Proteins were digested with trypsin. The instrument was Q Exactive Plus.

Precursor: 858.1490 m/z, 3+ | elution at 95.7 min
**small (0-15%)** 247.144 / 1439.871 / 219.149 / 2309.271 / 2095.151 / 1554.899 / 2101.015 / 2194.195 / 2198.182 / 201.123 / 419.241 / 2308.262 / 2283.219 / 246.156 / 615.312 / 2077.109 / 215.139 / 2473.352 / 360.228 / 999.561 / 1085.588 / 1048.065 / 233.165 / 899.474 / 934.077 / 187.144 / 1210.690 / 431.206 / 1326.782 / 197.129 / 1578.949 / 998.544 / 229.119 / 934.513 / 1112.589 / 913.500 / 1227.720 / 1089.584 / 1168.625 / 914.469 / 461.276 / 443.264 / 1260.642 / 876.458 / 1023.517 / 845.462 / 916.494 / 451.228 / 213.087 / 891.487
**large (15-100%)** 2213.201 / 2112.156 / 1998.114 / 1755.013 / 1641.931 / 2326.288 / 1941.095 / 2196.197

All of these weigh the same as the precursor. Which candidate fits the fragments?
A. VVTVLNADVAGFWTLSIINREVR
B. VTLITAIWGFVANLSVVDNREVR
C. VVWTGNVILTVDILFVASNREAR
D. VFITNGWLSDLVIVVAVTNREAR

The peptide is VFITNGWLSDLVIVVAVTNREAR (D). The matched b and y ions number 2 for A, 3 for B, 2 for C and 19 for D.

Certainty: confident, 99%
Peaks accounted for:
m/z 2213.201: y20
m/z 2112.156: y19
m/z 1998.114: y18
m/z 1755.013: y16
m/z 1641.931: y15
m/z 2326.288: y21
m/z 1941.095: y17
m/z 247.144: b2
m/z 1439.871: y13
m/z 219.149: a2
m/z 2309.271: b21-18
m/z 1554.899: y14
m/z 201.123: int LS
m/z 2308.262: y21-18
m/z 246.156: y2
m/z 615.312: b6-17
m/z 215.139: int IT
m/z 2473.352: y22
m/z 360.228: b3
m/z 999.561: y18^2+
m/z 1048.065: y19-17^2+
m/z 899.474: y8-17
m/z 187.144: int IT-28
m/z 1210.690: y11-17
m/z 1326.782: y12
m/z 197.129: int IT-18
m/z 998.544: y9-17
m/z 229.119: int DL
m/z 913.500: b8-18
m/z 1227.720: y11
m/z 914.469: b8-17
m/z 461.276: b4
m/z 443.264: b4-18
m/z 845.462: y7
m/z 916.494: y8